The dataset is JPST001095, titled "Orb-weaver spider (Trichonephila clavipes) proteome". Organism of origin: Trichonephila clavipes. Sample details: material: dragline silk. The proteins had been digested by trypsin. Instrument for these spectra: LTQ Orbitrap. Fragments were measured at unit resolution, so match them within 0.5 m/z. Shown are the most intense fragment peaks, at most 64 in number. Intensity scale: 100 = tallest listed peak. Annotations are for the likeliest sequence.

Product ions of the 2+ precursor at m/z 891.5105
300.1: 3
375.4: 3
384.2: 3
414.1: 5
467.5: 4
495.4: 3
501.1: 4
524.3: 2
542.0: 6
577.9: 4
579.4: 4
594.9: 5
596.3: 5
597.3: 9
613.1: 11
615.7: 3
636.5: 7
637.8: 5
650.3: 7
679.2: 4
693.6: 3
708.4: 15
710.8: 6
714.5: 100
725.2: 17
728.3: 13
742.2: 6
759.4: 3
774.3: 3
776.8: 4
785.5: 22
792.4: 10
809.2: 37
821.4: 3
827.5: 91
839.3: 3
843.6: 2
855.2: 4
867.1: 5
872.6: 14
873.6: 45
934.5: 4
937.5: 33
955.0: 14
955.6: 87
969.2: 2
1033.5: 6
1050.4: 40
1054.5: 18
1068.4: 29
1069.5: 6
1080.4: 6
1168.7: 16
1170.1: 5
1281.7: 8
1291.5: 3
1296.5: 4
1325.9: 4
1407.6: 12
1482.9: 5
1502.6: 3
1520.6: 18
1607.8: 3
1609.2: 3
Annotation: 375.4 [y3] | 714.5 [y6] | 955.6 [y9] | 1054.5 [y10] | 1168.7 [y11] | 1281.7 [y12] | 1482.9 [y15] | 785.5 [y16++] | 300.1 [b3] | 414.1 [b5] | 501.1 [b6] | 728.3 [b8] | 1068.4 [b12] | 1407.6 [b15] | 1520.6 [b16] | 1607.8 [b17] | 596.3 [b7-H2O] | 597.3 [b7-NH3] | 937.5 [b11-H2O] | 827.5 [y7 or b9] | 1069.5 [b12 13C]
Peptide call: LVSGGSLNVGALPEIISR
How sure: 0.99
Other contenders: none close
Modified residues: none
Elemental formula: C78H136N22O25
Theoretical neutral mass: 1781.0047 Da
Error: +1.0 ppm
Share of listed intensity explained: 59%
From protein: Major ampullate spidroin 3C variant 1 (MaSp3C1, A0A8X7BMM6)
Protein's organism: Trichonephila clavipes
Precursor neutral mass: 1781.006 Da